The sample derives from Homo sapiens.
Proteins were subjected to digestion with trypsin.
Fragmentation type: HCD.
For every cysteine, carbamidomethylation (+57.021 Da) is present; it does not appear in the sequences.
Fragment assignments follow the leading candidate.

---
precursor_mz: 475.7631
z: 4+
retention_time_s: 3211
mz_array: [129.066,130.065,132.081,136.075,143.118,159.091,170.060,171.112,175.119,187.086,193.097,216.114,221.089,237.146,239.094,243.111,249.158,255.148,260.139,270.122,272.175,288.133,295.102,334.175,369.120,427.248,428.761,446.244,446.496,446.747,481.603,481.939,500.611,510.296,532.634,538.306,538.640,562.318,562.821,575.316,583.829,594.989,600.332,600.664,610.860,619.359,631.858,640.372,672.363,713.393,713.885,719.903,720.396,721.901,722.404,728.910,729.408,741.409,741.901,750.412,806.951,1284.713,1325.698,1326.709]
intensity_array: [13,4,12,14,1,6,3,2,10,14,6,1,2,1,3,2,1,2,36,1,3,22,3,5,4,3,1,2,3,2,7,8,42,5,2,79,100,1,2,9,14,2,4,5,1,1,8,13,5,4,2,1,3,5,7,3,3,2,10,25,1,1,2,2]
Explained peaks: y1 +R at 175.12, y6^2 at 428.76, y7^2 +Y at 510.30, y8^2 +F at 583.83, y9^2 +L at 640.37, y9^3 at 427.25, y10^2 +Y at 721.90, y10^3 at 481.60, y11^2 +G at 750.41, y11^3 at 500.61, y12^2 +L at 806.95, y12^3 at 538.31, y13^3 +W at 600.33, b2 +TW at 288.13, y8-17^2 at 575.32, y9-17^2 at 631.86, y10-17^2 at 713.39, y11-17^2 at 741.90, b2-18 at 270.12, a2 at 260.14, int LG-28 at 143.12, int LG at 171.11, int GY-28 at 193.10, int GY at 221.09, int LGY at 334.18, immonium Y at 136.08, immonium W at 159.09, y10^3 iso1 at 481.94, y12^3 iso1 at 538.64, y13^3 iso1 at 600.66, y10^2 iso1 at 722.40
Peptide matches:
* TWLGYLFYRQQLRR | almost certain
Formula: C90H134N26O20
Calculated mass: 1899.0268 Da
Explained intensity: 81%
Organism: Homo sapiens
Order not fixed by the main ion series: R9-R13